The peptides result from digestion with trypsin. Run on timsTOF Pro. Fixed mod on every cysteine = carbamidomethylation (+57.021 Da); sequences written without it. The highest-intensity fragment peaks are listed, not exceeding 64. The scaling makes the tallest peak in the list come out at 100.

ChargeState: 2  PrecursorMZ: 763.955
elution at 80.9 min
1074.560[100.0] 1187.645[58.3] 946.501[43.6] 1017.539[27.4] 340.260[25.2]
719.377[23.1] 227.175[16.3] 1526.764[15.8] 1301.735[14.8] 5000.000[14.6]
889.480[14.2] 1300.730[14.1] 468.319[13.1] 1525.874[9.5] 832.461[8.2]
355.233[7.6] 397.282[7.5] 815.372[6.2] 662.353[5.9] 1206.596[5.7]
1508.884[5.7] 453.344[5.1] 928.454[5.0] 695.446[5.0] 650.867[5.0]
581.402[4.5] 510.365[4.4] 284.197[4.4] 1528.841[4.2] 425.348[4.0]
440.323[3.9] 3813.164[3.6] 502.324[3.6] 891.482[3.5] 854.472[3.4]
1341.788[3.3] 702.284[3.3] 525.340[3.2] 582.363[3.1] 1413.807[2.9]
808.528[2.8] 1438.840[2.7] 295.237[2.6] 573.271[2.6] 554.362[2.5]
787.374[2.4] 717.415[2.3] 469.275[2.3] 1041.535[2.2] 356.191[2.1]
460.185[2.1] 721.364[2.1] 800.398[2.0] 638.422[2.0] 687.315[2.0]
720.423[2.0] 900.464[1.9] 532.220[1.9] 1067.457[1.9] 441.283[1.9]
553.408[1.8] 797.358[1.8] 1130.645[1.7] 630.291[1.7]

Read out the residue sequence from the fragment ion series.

The precursor ion at m/z 763.955 carries charge 2+, so its neutral mass is 1525.895 Da.

The y series is read from the C-terminus and starts from water plus a proton (19.018):
y? 502.324: +483.306 = an open gap
y? 662.353: +160.029 = C(+57.02)
y? 719.377: +57.024 = G
y? 832.461: +113.084 = L/I
y? 889.480: +57.019 = G
y? 946.501: +57.021 = G
y? 1017.539: +71.038 = A
y? 1074.560: +57.021 = G
y? 1187.645: +113.085 = L/I
y? 1300.730: +113.085 = L/I
y? 1413.807: +113.077 = L/I
Spacing between the final y ion and MH+: 113.10 = L/I

b ions: N-terminus first, starting mass one proton (1.007):
b2 227.175: +226.168 = a mass that would fit L/I + L/I
b3 340.260: +113.085 = L/I
b4 453.344: +113.084 = L/I
b5 510.365: +57.021 = G
b6 581.402: +71.037 = A
b7 638.422: +57.020 = G
b8 695.446: +57.024 = G
b9 808.528: +113.082 = L/I

Result: LLLLGAGGLGC[483.306 Da], incomplete where a mass is shown. Each L may be isoleucine.

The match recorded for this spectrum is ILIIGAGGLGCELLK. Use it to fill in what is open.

The gap of 483.306 is ELLK, calculated 483.306.
Peptide mass: 1525.890 Da (calculated).

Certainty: 0.99
Interpreted peaks:
ion	m/z
y4	502.32
y5	662.35
y6	719.38
y7	832.46
y8	889.48
y9	946.50
y10	1017.54
y11	1074.56
y12	1187.65
y13	1300.73
y13++	650.87
y14	1413.81
b2	227.18
b3	340.26
b4	453.34
b5	510.37
b6	581.40
b7	638.42
b8	695.45
b9	808.53
a4	425.35
a6	553.41
int IIG	284.20
int IIGA	355.23
int LIIG	397.28
int LGCE	460.19
y13 13C	1301.74